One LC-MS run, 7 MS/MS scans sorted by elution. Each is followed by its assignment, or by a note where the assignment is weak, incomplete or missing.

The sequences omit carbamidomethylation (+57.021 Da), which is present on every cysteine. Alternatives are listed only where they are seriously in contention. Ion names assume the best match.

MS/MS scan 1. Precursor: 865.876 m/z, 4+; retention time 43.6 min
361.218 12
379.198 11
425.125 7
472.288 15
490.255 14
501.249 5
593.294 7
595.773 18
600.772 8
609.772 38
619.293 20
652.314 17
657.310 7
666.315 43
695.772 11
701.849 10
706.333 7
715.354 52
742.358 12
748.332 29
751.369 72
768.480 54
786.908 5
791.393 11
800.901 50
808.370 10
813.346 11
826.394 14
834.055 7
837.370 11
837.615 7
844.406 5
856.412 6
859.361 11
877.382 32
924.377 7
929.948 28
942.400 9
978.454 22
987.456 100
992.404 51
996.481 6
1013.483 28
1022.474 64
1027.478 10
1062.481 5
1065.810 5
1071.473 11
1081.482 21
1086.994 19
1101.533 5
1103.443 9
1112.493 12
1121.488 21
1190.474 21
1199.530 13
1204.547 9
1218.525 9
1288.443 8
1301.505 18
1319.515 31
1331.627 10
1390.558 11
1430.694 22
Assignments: -
Match: none found

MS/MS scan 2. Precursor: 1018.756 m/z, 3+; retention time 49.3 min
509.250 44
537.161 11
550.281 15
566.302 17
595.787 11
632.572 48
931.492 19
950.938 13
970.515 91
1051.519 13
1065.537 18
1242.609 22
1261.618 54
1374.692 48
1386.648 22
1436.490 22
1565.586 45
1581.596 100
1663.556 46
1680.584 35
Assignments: 1680.584 = y15; 550.281 = b5; 931.492 = b9; 595.787 = b11^2 +MQ; 1261.618 = b12 +A; 1374.692 = b13 +I
Match: MLPHAPGVQMQAIPEDAVHEDS(+79.97)GDEDGE
Match confidence: possible, 60%

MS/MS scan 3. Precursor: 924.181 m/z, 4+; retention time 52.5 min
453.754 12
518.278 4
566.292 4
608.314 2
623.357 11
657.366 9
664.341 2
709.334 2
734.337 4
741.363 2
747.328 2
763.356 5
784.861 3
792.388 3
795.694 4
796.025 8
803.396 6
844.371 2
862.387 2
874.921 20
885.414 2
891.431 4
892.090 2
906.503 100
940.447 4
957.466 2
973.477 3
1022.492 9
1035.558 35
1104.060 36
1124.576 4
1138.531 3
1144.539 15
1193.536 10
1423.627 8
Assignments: -
Match: none found

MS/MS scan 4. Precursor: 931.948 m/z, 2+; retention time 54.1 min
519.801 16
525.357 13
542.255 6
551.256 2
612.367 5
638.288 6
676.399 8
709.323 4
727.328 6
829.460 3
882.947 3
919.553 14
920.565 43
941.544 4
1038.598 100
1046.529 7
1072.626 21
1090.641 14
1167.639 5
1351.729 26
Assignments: 941.544 = y8; 1038.598 = y9 +P; 519.801 = y9^2; 1167.639 = y10 +E; 1351.729 = y12 +PS; 727.328 = b8-H3PO4
Match: SSLGS(+79.97)PSEPPQTLDLVR
Match confidence: possible, 60%
Close rivals: S(+79.97)SLGSPSEPPQTLDLVR (unlikely, 15%); SS(+79.97)LGSPSEPPQTLDLVR (unlikely, 10%)
From protein: Regulation of nuclear pre-mRNA domain-containing protein 1A (RPRD1A, Q96P16)

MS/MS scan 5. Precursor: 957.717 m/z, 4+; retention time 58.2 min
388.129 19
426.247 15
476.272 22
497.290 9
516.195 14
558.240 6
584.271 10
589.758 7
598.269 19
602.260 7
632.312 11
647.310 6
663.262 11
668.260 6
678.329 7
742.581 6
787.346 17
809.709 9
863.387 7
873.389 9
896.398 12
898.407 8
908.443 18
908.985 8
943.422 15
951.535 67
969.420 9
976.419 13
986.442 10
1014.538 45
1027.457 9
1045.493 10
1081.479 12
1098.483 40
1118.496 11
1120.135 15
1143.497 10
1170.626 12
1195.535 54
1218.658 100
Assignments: 426.247 = y4; 497.290 = y5 +A; 951.535 = y9; 476.272 = y9^2; 1014.538 = y20^2; 1218.658 = y24^2; 1027.457 = b20^2; 863.387 = b25^3; 1098.483 = b11-H3PO4; 1195.535 = b12-H3PO4; 598.269 = b12-H3PO4^2
Match: SDNSDIRPSGS(+79.97)PPPPTLPASPSNHVSSLPPFIAPPGR picked at isotope +2
Match confidence: unlikely, 35%
Close rivals: S(+79.97)DNSDIRPSGSPPPPTLPASPSNHVSSLPPFIAPPGR picked at isotope +2 (unlikely, 30%); SDNS(+79.97)DIRPSGSPPPPTLPASPSNHVSSLPPFIAPPGR picked at isotope +2 (unlikely, 15%); SDNSDIRPS(+79.97)GSPPPPTLPASPSNHVSSLPPFIAPPGR picked at isotope +2 (unlikely, 10%)
From protein: Histone-lysine N-methyltransferase 2C (KMT2C, Q8NEZ4)

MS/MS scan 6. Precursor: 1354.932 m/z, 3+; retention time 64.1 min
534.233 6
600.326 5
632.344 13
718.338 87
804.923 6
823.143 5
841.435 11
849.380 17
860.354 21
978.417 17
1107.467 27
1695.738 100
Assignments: 718.338 = y7; 849.380 = y8 +M; 978.417 = y9 +E; 1107.467 = y10 +E; 1695.738 = y16
Match: NQM(+15.99)GDSNISS(+79.97)PGLQPSTQLSNLGSTETLEEMPSGSQDK picked at isotope +2
Match confidence: unlikely, 25%
Close rivals: NQM(+15.99)GDSNISSPGLQPSTQLS(+79.97)NLGSTETLEEMPSGSQDK picked at isotope +2 (unlikely, 10%); NQM(+15.99)GDSNISSPGLQPS(+79.97)TQLSNLGSTETLEEMPSGSQDK picked at isotope +2 (unlikely, 10%); NQM(+15.99)GDSNIS(+79.97)SPGLQPSTQLSNLGSTETLEEMPSGSQDK picked at isotope +2 (unlikely, 5%)

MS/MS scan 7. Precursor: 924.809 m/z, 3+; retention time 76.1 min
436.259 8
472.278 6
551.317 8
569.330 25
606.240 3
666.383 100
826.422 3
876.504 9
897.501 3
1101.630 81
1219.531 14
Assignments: 472.278 = y4; 569.330 = y5 +P; 666.383 = y6 +P; 876.504 = y8 +PL; 1101.630 = y11 +PGA; 551.317 = y11^2; 826.422 = b9; 1219.531 = b12 +S(+79.97)PE
Match: GIPLATGDTS(+79.97)PEPELLPGAPLPPPKEV
Match confidence: likely, 75%
Close rivals: GIPLATGDT(+79.97)SPEPELLPGAPLPPPKEV (unlikely, 5%); GIPLAT(+79.97)GDTSPEPELLPGAPLPPPKEV (unlikely, 5%)
From protein: Eukaryotic translation initiation factor 3 subunit G (EIF3G, O75821)

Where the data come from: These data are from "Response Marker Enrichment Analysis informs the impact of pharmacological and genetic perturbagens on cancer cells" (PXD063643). Organism: Homo sapiens. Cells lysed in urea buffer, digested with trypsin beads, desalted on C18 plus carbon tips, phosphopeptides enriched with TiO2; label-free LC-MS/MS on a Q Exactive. Conditions of this sample: strain: HL-60; material: acute myeloid leukaemia cell line cells; health: acute myeloid leukaemia; extract: phosphopeptide enrichment (TiO2). Protein cleavage by trypsin. The data come from Q Exactive.